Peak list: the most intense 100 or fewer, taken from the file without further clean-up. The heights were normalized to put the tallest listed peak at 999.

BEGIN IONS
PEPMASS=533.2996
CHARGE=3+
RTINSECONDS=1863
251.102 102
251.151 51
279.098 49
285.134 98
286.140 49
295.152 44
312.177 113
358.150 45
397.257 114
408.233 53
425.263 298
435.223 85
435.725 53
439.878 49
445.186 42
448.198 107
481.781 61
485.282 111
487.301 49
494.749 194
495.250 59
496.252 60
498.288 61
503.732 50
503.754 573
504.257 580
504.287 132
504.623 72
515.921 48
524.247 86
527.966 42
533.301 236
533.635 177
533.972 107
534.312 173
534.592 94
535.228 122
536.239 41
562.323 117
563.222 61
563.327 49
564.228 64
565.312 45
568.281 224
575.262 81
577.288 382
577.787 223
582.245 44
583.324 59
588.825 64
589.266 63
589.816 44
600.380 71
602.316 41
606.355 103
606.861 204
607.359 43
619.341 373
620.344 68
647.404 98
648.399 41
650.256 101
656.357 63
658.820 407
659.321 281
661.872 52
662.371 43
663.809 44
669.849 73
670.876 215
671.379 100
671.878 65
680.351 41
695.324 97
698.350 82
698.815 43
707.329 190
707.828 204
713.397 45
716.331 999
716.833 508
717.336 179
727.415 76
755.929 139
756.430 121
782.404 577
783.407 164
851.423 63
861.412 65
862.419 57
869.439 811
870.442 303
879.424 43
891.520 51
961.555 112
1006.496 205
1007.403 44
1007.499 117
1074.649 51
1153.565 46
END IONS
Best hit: SGIEHLADKLHHLK
Confidence: 90%
Molecular formula: C71H116N22O20; Bonds covered: 9 of 13; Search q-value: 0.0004; Measured neutral mass: 1596.877 Da; Order not fixed by the main ion series: A7-K9, L10-H11, L13-K14
Peak annotations: y3 at 397.26 | y12^3 at 485.28 | a5 at 496.25 | y13^3 at 504.29 | y13^3 M+1 at 504.62 | b5 at 524.25 | parent^3 at 533.30 | parent^3 M+1 at 533.64 | parent^3 M+2 at 533.97 | y10^2 at 606.36 | y5 at 647.40 | y11-H2O^2 at 661.87 | y11-H2O^2 M+1 at 662.37 | b12^2 at 669.85 | y11^2 at 670.88 | y11^2 M+1 at 671.38 | y11^2 M+2 at 671.88 | y12^2 at 727.42 | y13^2 at 755.93 | y13^2 M+1 at 756.43 | y8 at 961.56 | y9 at 1074.65

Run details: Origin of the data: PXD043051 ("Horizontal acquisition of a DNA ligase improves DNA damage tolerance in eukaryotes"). Material from Adineta vaga was analysed. Soluble protein extraction by Dounce lysis, dialysis, FASP tryptic digestion, nanoUHPLC (C18 25 cm) on timsTOF Pro (Bruker) nanoLC-MS/MS. Sample conditions: material: whole animal soluble protein extract. For digestion, trypsin was used. Instrument = timsTOF Pro.